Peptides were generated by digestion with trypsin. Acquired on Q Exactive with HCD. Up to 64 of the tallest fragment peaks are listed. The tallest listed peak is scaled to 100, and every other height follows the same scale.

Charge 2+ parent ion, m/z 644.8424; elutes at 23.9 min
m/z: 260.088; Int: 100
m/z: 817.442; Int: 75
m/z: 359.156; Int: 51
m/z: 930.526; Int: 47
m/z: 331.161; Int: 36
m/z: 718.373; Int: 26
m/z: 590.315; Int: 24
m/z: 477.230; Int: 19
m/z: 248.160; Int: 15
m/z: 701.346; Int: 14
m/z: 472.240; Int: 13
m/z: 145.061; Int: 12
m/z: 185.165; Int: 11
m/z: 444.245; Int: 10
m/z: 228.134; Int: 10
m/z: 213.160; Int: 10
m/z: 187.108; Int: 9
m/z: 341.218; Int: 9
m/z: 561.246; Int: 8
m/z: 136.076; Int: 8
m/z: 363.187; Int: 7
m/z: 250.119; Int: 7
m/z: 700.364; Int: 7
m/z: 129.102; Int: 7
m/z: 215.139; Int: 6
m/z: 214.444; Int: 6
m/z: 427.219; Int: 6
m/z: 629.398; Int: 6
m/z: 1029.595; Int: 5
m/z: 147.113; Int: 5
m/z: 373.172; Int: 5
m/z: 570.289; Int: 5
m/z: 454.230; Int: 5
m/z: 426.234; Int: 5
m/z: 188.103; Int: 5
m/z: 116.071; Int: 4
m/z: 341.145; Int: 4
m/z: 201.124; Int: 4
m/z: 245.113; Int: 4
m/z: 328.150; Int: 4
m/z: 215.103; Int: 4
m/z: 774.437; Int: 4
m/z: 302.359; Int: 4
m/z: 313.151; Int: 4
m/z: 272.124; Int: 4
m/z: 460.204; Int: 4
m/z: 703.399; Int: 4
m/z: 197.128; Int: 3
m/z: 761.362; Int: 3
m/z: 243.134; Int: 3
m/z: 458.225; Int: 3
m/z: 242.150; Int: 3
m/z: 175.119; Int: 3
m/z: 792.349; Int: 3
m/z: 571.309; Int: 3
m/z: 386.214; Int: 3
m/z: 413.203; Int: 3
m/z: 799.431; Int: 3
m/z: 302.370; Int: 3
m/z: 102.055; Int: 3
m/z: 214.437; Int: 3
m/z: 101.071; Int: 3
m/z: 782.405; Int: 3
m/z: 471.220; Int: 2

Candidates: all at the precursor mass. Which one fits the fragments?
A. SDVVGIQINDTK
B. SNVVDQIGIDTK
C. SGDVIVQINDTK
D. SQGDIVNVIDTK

The answer is C, SGDVIVQINDTK. b and y ions that find a matching peak: 8 for A, 4 for B, 14 for C and 3 for D.

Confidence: 0.99
Fragment matches:
- imm. Q, 101.071
- y_1-H2O, 129.102
- b_2, 145.061
- y_1, 147.113
- int VI-CO, 185.165
- int DV-CO, 187.108
- int VI, 213.160
- int DV, 215.103
- int VQ, 228.134
- int QI, 242.150
- y_2, 248.160
- b_3, 260.088
- int GDV, 272.124
- a_4, 331.161
- b_4-H2O, 341.145
- int IVQ, 341.218
- b_4, 359.156
- y_3, 363.187
- a_5, 444.245
- b_5-H2O, 454.230
- y_4-NH3, 460.204
- int QIND, 471.220
- b_5, 472.240
- y_4, 477.230
- b_6, 571.309
- y_5, 590.315
- y_6-H2O, 700.364
- y_6-NH3, 701.346
- y_6, 718.373
- y_7-H2O, 799.431
- y_7, 817.442
- y_8, 930.526
- y_9, 1029.595